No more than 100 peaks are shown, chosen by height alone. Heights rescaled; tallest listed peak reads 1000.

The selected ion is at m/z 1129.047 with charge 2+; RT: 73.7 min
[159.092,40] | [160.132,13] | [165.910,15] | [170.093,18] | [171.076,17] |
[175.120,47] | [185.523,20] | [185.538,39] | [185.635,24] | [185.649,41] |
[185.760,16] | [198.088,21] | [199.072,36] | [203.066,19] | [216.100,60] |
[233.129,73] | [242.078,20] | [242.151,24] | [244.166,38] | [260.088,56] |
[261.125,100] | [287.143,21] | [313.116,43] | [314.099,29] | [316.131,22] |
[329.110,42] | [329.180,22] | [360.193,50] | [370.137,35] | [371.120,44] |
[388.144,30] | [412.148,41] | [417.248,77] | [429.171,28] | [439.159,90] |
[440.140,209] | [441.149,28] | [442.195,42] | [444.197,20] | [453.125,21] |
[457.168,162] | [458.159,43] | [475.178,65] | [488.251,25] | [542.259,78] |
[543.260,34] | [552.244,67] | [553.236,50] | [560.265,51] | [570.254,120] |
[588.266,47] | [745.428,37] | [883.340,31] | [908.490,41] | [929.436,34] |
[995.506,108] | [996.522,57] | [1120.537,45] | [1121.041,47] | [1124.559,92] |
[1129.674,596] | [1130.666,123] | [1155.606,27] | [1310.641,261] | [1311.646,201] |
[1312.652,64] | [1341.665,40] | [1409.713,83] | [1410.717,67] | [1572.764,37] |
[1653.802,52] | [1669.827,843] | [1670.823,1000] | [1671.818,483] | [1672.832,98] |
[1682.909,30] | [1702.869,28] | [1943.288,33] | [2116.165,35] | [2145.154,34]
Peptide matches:
1. QSDGSIPYVWESYNTILER, probability 99%
Chemical formula: C101H149N25O34
Backbone bonds with an ion: 13 of 18
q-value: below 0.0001
Precursor neutral mass: 2256.079 Da
Order taken from the database: Q1-S2, D3-G4, N14-I16, L17-E18
Peak assignments:
175.120,y1
417.248,y3
745.428,y6
908.490,y7
995.506,y8
1124.559,y9
1310.641,y10
1409.713,y11
1572.764,y12
1669.827,y13
216.100,b2
388.144,b4
475.178,b5
588.266,b6
198.088,b2-H2O
199.072,b2-NH3
313.116,b3-H2O
314.099,b3-NH3
370.137,b4-H2O
371.120,b4-NH3
457.168,b5-H2O
458.159,b5-NH3
570.254,b6-H2O
929.436,b9-H2O
560.265,a6
1120.537,parent-NH3++
203.066,internal SD
233.129,internal PY-CO
242.078,internal SDG-H2O
260.088,internal SDG
261.125,internal PY
316.131,internal WE
329.180,internal NTI
360.193,internal PYV
159.092,immonium W
1121.041,parent-NH3++ 13C
1311.646,y10 13C
1312.652,y10 13C2
1410.717,y11 13C
1670.823,y13 13C
1671.818,y13 13C2
1672.832,y13 13C3

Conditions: Proteolysis: trypsin. Fragmentation method: HCD.